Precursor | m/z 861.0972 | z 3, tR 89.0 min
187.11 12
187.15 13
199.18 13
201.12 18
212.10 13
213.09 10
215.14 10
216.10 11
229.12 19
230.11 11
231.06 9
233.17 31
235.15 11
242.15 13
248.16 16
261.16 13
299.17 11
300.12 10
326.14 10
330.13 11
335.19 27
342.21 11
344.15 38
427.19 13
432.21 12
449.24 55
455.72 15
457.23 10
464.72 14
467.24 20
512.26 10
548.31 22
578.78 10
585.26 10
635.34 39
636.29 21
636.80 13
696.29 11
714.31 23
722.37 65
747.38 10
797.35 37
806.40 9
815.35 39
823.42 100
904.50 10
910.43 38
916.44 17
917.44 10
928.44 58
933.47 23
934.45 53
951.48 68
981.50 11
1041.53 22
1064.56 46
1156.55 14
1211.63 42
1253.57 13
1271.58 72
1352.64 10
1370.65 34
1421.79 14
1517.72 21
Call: TSHTGTETLLDDVFIQTSSVNSTK (0.99)
PTMs: none
Molecular formula: C109H177N29O43
Cleavages seen: 18 of 23
Termini: one end was not made by the enzyme
Fragment matches:
| m/z | ion |
|---|---|
| 248.16 | y2 |
| 335.19 | y3 |
| 449.24 | y4 |
| 548.31 | y5 |
| 635.34 | y6 |
| 722.37 | y7 |
| 823.42 | y8 |
| 951.48 | y9 |
| 1064.56 | y10 |
| 1211.63 | y11 |
| 427.19 | b4 |
| 585.26 | b6 |
| 714.31 | b7 |
| 815.35 | b8 |
| 928.44 | b9 |
| 464.72 | b9²⁺ |
| 1041.53 | b10 |
| 1156.55 | b11 |
| 578.78 | b11²⁺ |
| 1271.58 | b12 |
| 1370.65 | b13 |
| 1517.72 | b14 |
| 432.21 | y4-NH3 |
| 933.47 | y9-H2O |
| 934.45 | y9-NH3 |
| 467.24 | y9-H2O²⁺ |
| 696.29 | b7-H2O |
| 797.35 | b8-H2O |
| 910.43 | b9-H2O |
| 455.72 | b9-H2O²⁺ |
| 512.26 | b10-H2O²⁺ |
| 1253.57 | b12-H2O |
| 1352.64 | b13-H2O |
| 187.11 | int. SV |
| 187.15 | int. TL-CO |
| 201.12 | int. LD-CO |
| 212.10 | int. QT-H2O |
| 215.14 | int. TL |
| 229.12 | int. LD |
| 230.11 | int. QT |
| 231.06 | int. DD |
| 233.17 | int. FI-CO |
| 242.15 | int. IQ |
| 261.16 | int. FI |
| 330.13 | int. DDV |
| 342.21 | int. LLD |
| 344.15 | int. LDD |
| 457.23 | int. LLDD |

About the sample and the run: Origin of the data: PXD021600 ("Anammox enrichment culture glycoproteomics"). Species listed for the study: Candidatus Kuenenia stuttgartensis and Candidatus Brocadia sapporoensis. Experimental condition: material: enrichment culture biomass. Protease: trypsin. Spectra were recorded on Q Exactive using HCD fragmentation.